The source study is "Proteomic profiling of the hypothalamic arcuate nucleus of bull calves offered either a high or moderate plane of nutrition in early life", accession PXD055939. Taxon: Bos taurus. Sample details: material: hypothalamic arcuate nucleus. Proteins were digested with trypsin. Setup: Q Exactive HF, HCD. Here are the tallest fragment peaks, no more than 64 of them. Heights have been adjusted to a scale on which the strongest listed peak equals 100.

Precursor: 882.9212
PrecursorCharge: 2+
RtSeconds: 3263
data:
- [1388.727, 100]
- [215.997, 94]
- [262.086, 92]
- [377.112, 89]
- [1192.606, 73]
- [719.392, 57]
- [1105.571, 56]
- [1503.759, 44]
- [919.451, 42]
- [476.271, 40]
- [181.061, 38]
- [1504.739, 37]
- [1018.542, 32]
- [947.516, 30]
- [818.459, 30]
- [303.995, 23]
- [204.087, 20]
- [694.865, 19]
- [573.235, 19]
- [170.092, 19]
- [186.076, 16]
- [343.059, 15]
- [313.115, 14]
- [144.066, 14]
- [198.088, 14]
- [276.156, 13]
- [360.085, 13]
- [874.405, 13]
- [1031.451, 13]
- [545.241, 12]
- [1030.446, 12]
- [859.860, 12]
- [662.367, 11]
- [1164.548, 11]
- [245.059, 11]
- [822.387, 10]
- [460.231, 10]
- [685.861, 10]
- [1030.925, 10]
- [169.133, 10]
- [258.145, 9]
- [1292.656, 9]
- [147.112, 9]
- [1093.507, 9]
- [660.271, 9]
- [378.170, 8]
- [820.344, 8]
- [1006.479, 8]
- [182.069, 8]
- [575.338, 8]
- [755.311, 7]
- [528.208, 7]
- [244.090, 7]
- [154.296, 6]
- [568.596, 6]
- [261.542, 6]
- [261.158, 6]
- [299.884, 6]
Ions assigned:
y1	147.11
y2	276.16
y4	476.27
y5	575.34
y6	662.37
y7	719.39
y8	818.46
y9	947.52
y10	1018.54
y11	1105.57
y12	1192.61
y14	1388.73
y14^2	694.87
y15	1503.76
b2	262.09
b3	377.11
b5	573.24
b6	660.27
y2-18	258.15
y14-18^2	685.86
b2-64	198.09
b2-17	245.06
b3-64	313.12
b3-17	360.09
a5	545.24
p-17^2	874.41
Possible sequences:
- NM(+15.99)DPVSSAEVGSVSLEK 99%
Modified residues: oxidation on M2
Bonds covered: 13 of 16
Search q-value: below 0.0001
From protein: G protein regulated inducer of neurite outgrowth 1 (GPRIN1, F1N748)
Residues: 381-397
Taxon: Bos taurus
Precursor neutral mass: 1763.828 Da